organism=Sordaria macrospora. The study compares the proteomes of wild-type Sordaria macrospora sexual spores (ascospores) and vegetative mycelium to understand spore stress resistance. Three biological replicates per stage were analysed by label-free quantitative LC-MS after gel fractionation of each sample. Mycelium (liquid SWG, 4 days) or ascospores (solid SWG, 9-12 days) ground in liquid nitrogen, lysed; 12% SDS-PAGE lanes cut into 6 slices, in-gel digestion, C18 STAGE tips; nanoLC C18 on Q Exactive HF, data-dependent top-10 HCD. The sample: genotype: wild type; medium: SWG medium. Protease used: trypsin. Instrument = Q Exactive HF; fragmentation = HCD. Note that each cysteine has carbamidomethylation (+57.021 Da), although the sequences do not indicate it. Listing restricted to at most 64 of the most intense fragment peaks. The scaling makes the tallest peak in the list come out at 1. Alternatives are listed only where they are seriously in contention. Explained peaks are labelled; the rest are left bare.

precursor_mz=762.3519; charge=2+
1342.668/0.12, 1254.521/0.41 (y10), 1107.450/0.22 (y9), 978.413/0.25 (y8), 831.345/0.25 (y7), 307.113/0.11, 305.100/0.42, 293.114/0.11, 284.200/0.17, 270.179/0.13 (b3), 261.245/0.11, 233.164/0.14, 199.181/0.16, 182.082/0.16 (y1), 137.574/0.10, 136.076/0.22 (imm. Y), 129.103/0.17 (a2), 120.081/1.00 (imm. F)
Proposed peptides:
#1 GVIFEFPQTTAEY with a sodium ion in place of a proton (+21.982 Da); the site is not settled, probability 40%
#2 none of these, probability 60%
Observed mass: 1522.689 Da